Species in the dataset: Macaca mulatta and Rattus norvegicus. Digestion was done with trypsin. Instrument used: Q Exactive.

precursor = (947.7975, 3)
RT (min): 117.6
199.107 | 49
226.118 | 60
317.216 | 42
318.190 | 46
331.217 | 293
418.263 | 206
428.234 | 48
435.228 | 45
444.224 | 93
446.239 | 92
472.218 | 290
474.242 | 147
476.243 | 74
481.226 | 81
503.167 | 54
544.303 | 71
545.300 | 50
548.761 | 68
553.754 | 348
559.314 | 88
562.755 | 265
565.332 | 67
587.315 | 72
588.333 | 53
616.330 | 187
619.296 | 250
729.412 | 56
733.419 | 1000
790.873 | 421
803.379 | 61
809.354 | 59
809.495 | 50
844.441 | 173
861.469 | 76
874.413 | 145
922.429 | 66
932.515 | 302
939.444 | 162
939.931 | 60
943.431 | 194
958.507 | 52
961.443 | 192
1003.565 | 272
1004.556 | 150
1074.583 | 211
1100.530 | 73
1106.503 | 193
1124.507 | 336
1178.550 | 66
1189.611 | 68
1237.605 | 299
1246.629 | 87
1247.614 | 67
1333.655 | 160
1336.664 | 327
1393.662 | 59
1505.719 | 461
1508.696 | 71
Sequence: HVVHASGDASYLVGDSGDAAAQPAFTGIK
Confidence in the match: 75%
Measured neutral mass: 2840.371 Da
Matched peaks: 317.216 y3; 418.263 y4; 565.332 y5; 733.419 y7; 861.469 y8; 932.515 y9; 1003.565 y10; 1074.583 y11; 1189.611 y12; 1246.629 y13; 1333.655 y14; 1505.719 y16; 544.303 b5; 803.379 b8; 874.413 b9; 961.443 b10; 481.226 b10(2+); 1124.507 b11; 562.755 b11(2+); 1237.605 b12; 619.296 b12(2+); 1336.664 b13; 1393.662 b14; 1508.696 b15; 844.441 y8-17; 318.190 b3-18; 943.431 b10-18; 472.218 b10-18(2+); 1106.503 b11-18; 553.754 b11-18(2+); 226.118 internal QP; 444.224 internal QPAF; 587.315 internal PAFTGI